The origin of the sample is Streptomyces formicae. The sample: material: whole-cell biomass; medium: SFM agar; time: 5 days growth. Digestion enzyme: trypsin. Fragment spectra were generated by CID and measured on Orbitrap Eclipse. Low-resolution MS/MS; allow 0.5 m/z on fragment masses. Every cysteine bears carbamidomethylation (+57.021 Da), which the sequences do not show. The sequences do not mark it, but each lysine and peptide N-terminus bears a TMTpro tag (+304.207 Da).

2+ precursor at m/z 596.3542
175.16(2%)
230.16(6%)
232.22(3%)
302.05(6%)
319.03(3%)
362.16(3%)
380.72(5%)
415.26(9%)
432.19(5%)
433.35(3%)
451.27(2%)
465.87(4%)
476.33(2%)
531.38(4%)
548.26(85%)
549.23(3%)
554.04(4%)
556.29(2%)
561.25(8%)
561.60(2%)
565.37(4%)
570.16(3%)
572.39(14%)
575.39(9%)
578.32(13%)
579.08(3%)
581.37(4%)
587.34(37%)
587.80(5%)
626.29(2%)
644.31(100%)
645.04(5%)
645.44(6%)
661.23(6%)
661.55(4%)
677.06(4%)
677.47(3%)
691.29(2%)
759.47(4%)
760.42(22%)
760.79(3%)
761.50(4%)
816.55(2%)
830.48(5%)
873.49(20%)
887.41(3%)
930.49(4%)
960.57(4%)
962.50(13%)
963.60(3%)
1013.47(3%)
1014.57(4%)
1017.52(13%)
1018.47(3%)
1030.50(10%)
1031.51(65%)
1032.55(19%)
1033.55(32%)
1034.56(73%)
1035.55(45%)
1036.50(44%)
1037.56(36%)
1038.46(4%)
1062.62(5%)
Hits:
#1 GADLVLGSR | 0.99
PTMs: only the fixed ones
Calculated mass: 1190.6944 Da
Precursor error: -0.4 ppm
Precursor neutral mass: 1190.694 Da
Identified fragments:
y6 644.31
b3 548.26
precursor-18^2 587.34
b5 760.42
b6 873.49
b8 1017.52
b2-18 415.26
y3-17 302.05
y4 432.19
y8 830.48
y7 759.47
y5 531.38
b7 930.49
y3 319.03
b8 M+1 1018.47
b3 M+1 549.23
b1 362.16
y1 175.16
y6-18 626.29